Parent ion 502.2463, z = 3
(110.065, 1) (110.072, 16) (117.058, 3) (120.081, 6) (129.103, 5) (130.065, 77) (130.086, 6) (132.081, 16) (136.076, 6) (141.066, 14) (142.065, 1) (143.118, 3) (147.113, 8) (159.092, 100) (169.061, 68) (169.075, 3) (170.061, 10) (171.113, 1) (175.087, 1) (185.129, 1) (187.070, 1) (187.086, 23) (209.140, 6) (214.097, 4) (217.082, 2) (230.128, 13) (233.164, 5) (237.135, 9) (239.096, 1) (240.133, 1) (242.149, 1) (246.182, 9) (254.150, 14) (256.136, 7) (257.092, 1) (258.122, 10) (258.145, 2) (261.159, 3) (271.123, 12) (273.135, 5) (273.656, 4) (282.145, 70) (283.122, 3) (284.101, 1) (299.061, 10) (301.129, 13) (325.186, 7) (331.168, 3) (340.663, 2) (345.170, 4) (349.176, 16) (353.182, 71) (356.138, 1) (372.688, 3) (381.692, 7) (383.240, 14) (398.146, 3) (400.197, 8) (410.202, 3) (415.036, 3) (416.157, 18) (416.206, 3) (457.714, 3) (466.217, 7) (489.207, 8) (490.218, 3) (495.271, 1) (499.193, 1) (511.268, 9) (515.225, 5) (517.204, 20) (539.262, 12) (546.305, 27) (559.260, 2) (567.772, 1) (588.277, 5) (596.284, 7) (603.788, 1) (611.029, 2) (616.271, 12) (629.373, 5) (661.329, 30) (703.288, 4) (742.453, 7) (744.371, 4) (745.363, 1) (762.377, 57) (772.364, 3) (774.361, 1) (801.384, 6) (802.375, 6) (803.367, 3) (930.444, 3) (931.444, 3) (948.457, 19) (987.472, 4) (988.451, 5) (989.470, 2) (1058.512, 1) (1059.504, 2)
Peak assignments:
* 110.07 = immonium H
* 129.10 = y1-H2O+
* 130.09 = y1-NH3+
* 136.08 = immonium Y
* 143.12 = internal GI-CO
* 147.11 = y1+
* 159.09 = immonium W
* 169.06 = b2-H2O+
* 171.11 = internal GI
* 185.13 = internal IA
* 187.07 = b2+
* 209.14 = internal HV-CO
* 217.08 = internal TD
* 230.13 = internal AW-CO
* 237.14 = internal HV
* 242.15 = internal GIA
* 246.18 = y2+
* 258.12 = internal AW
* 273.14 = internal YH-CO
* 273.66 = y4++
* 282.15 = b3-H2O+
* 301.13 = internal YH
* 331.17 = y5++
* 353.18 = b4-H2O+
* 372.69 = y6-H2O++
* 381.69 = y6++
* 383.24 = y3+
* 400.20 = internal YHV
* 416.16 = internal DYH
* 466.22 = y7-NH3++
* 515.23 = internal DYHV
* 517.20 = internal TDYH
* 539.26 = b5-H2O+
* 546.31 = y4+
* 559.26 = y8-NH3++
* 567.77 = y8++
* 661.33 = y5+
* 744.37 = y6-H2O+
* 762.38 = y6+
* 930.44 = y7-H2O+
* 931.44 = y7-H2O+ isotope
* 948.46 = y7+
Likeliest peptide: [Acetyl]-SGIAWWTDYHVK
Conf.: 99%
Modified residues: acetylation on the N-terminus; Formula: C72H97N17O19; Monoisotopic mass: 1503.7147 Da; Precursor mass error: +1.6 ppm; Explained intensity: 65%; Bond coverage: 9 of 11; Protein: Cell cycle control protein 50B (TMEM30B, Q3MIR4); Residues: 194-205; Order not fixed by the main ion series: S1-G2, I3-A4

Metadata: The sample is from Homo sapiens. Proteins were subjected to digestion with trypsin. The technique used to fragment the peptides was HCD.